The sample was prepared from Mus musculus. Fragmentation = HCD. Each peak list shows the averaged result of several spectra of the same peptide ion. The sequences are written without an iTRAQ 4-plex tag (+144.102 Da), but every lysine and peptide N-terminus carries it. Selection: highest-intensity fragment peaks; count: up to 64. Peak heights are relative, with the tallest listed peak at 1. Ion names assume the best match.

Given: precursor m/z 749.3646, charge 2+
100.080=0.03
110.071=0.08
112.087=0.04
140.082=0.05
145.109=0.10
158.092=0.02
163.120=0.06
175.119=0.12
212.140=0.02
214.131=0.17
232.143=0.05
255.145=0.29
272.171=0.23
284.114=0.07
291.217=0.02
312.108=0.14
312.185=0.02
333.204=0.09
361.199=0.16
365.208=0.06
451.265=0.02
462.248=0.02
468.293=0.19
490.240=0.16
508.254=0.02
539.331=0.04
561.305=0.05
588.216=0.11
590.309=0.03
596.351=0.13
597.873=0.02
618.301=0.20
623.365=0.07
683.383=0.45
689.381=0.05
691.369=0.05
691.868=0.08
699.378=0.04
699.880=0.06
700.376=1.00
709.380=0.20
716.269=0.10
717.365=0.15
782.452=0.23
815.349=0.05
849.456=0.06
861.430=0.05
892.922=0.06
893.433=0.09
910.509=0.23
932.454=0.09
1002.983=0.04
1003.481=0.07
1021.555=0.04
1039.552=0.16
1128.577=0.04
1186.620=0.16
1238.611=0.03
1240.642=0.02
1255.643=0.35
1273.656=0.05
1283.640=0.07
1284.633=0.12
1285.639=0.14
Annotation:
| m/z | ion |
|---|---|
| 175.119 | y1 +R |
| 272.171 | y2 +P |
| 468.293 | y4 +PV |
| 539.331 | y5 +A |
| 596.351 | y6 +G |
| 683.383 | y7 +S |
| 782.452 | y8 +V |
| 910.509 | y9 +Q |
| 1039.552 | y10 +E |
| 1186.620 | y11 +F |
| 312.108 | b1 +S(ph) |
| 588.216 | b3 +FE |
| 815.349 | b5 +QV |
| 158.092 | y1-NH3 |
| 255.145 | y2-NH3 |
| 451.265 | y4-NH3 |
| 361.199 | b2-H3PO4 |
| 490.240 | b3-H3PO4 |
| 618.301 | b4-H3PO4 |
| 717.365 | b5-H3PO4 |
| 932.454 | b8-H3PO4 |
| 1128.577 | b10-H3PO4 |
| 284.114 | a1 |
| 700.376 | parent-H3PO4++ |
| 112.087 | immonium R-NH3 |
| 145.109 | whole tag |
Putative IDs: {"S(ph)FEQVSGAPVPR": "99%"}
PTMs: phosphorylation on S1 | Calculated monoisotopic mass: 1496.7146 Da | Bonds covered: 10 of 11 | Order not shown by the fragments: P9-V10